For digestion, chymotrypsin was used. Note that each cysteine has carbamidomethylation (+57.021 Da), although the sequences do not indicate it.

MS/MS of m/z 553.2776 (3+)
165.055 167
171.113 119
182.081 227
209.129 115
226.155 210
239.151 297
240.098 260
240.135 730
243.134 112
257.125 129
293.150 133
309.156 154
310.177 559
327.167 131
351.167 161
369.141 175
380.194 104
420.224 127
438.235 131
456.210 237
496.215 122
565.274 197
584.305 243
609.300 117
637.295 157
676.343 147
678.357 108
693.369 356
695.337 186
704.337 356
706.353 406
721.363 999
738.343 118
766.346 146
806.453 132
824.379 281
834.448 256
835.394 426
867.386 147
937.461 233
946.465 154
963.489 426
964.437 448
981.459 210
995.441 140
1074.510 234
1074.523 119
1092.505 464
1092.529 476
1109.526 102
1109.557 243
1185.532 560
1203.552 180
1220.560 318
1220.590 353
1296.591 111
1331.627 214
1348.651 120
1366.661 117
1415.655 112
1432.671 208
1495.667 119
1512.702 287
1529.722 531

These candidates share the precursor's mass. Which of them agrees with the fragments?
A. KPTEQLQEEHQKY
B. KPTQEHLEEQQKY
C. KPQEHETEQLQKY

B.

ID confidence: very high, 99%
Ion assignments: [(182.08, "y1 +Y"), (310.18, "y2 +K"), (438.24, "y3 +Q"), (695.34, "y5 +EQ"), (824.38, "y6 +E"), (937.46, "y7 +L"), (1074.52, "y8 +H"), (1331.63, "y10 +QE"), (1432.67, "y11 +T"), (1529.72, "y12 +P"), (226.16, "b2 +KP"), (584.31, "b5 +TQE"), (721.36, "b6 +H"), (834.45, "b7 +L"), (963.49, "b8 +E"), (1092.53, "b9 +E"), (1220.59, "b10 +Q"), (1348.65, "b11 +Q"), (293.15, "y2-NH3"), (420.22, "y3-H2O"), (1415.66, "y11-NH3"), (1512.70, "y12-NH3"), (209.13, "b2-NH3"), (704.34, "b6-NH3"), (946.47, "b8-NH3"), (693.37, "a6"), (806.45, "a7"), (243.13, "int LE"), (257.13, "int QQ"), (309.16, "int PTQ-H2O"), (327.17, "int PTQ"), (380.19, "int EHL"), (456.21, "int PTQE"), (496.22, "int TQEH"), (706.35, "int PTQEHL")]